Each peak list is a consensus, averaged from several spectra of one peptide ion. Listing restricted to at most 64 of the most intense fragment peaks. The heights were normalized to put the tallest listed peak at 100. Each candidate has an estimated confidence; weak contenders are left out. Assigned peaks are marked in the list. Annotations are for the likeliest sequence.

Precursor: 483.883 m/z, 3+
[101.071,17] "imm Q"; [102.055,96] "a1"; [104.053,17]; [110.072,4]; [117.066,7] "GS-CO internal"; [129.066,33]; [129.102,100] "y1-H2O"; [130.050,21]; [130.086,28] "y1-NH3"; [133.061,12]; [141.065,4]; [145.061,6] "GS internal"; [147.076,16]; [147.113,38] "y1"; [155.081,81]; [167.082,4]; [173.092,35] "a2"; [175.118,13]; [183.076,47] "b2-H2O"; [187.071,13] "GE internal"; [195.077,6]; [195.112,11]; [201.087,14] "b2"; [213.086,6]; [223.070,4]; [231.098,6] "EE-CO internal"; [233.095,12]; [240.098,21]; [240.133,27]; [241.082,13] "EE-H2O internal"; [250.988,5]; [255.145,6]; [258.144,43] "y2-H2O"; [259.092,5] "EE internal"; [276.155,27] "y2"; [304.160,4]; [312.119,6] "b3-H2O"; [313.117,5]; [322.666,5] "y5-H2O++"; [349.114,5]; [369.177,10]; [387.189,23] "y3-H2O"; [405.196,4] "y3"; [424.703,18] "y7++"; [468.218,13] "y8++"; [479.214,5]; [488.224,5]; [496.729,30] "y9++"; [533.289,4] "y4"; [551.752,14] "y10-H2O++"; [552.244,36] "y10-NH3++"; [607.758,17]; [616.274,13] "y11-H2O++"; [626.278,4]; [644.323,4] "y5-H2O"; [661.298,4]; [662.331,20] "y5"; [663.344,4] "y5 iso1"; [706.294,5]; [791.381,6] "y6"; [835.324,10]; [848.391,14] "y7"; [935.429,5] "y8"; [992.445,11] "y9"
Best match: EAEQGSGEEKEEK [99%]
Formula: C57H92N16O28
Calculated monoisotopic mass: 1448.6267 Da
Intensity explained: 66%
Bond coverage: 10 of 12
Source protein: ATP-binding cassette sub-family F member 1 (Abcf1, Q6P542)
Position in protein: 220-232

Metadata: Sample species: Mus musculus. Dissociation method: HCD.